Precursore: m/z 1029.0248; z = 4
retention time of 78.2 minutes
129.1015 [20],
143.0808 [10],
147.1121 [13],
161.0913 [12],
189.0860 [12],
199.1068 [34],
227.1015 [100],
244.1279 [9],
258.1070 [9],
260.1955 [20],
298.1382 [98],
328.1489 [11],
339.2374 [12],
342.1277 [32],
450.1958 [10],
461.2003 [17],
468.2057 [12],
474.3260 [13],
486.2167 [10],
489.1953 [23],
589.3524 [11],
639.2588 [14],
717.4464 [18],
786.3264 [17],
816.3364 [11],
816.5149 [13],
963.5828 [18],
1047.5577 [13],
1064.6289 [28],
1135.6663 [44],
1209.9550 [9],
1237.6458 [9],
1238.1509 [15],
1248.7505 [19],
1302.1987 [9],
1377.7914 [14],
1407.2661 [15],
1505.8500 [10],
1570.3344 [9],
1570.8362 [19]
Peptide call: STPEAPEDFPQ(+0.98)TPLKGPAVEALDSEQEIATFVKDTILK 0.65; alternatively STPEAPEDFPQTPLKGPAVEALDSEQ(+0.98)EIATFVKDTILK 0.20; alternatively STPEAPEDFPQTPLKGPAVEALDSEQEIATFVKDTILK as its M+1 isotope 0.05
Taxon: Homo sapiens
Labelled peaks (top candidate): 129.1015 -> y(1)-H2O+ | 147.1121 -> y(1)+ | 161.0913 -> a(2)+ | 189.0860 -> b(2)+ | 260.1955 -> y(2)+ | 298.1382 -> PEA internal | 328.1489 -> TPE internal | 339.2374 -> PLK internal | 342.1277 -> PED internal | 468.2057 -> b(5)-H2O+ | 474.3260 -> y(4)+ | 486.2167 -> b(5)+ | 489.1953 -> PEDF internal | 589.3524 -> y(5)+ | 639.2588 -> PEAPED internal | 717.4464 -> y(6)+ | 816.5149 -> y(7)+ | 963.5828 -> y(8)+ | 1064.6289 -> y(9)+ | 1135.6663 -> y(10)+ | 1209.9550 -> y(33)+++ | 1237.6458 -> y(23)++ | 1238.1509 -> y(23)++ 13C | 1248.7505 -> y(11)+ | 1377.7914 -> y(12)+ | 1505.8500 -> y(13)+ | 1570.3344 -> y(29)++ | 1570.8362 -> y(29)++ 13C

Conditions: Biological source: Homo sapiens. Digestion of the proteins employed trypsin. Fragment ions were generated by HCD.